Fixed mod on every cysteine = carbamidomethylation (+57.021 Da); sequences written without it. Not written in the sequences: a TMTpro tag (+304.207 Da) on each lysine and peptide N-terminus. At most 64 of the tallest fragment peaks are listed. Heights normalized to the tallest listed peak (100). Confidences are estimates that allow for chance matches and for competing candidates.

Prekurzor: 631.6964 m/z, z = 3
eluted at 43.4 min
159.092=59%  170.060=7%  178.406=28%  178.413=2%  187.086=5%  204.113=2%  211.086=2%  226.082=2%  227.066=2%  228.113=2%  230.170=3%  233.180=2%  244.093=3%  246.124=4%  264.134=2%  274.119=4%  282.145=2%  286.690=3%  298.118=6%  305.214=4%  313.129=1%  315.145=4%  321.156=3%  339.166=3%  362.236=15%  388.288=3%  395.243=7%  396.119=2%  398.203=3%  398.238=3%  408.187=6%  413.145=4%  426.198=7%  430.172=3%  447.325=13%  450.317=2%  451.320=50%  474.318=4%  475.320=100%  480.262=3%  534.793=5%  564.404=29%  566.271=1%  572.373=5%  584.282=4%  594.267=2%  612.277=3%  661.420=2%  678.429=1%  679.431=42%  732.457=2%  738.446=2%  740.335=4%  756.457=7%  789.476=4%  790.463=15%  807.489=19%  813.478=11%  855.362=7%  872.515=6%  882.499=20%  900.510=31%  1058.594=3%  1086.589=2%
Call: GLPPSGSWQDLK
Assignment confidence: near certain, 99%
Alternative assignments: none close
Elemental formula: C74[13C]14H139N17[15N]4O24 | Mass error: +1.1 ppm | Bonds covered: 10 of 11 | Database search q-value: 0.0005 | Precursor neutral mass: 1892.067 Da
Labelled peaks: 475.320 = b2, 159.092 = Imm-W, 451.320 = y1, 679.431 = y3, 900.510 = b7, 564.404 = y2, 882.499 = b7-H2O, 807.489 = y4, 362.236 = b1, 790.463 = y4-NH3, 447.325 = a2, 813.478 = b6, 426.198 = internal PPSGS, 395.243 = y4-H2O²⁺, 756.457 = b5, 872.515 = a7, 572.373 = b3, 315.145 = internal WQ, 246.124 = internal SW-CO, 274.119 = internal SW, 305.214 = cleaved tag, 789.476 = y4-H2O, 430.172 = internal WQD, 1058.594 = a8, 244.093 = internal QD, 339.166 = internal PPSG, 612.277 = internal PPSGSW, 1086.589 = b8, 282.145 = internal PPS, 661.420 = y3-H2O, 264.134 = internal PPS-H2O, 738.446 = b5-H2O

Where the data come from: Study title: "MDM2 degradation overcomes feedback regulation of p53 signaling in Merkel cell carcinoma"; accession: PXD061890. This sample is of Homo sapiens origin. Enzyme: trypsin. These are HCD spectra acquired on Orbitrap Fusion Lumos.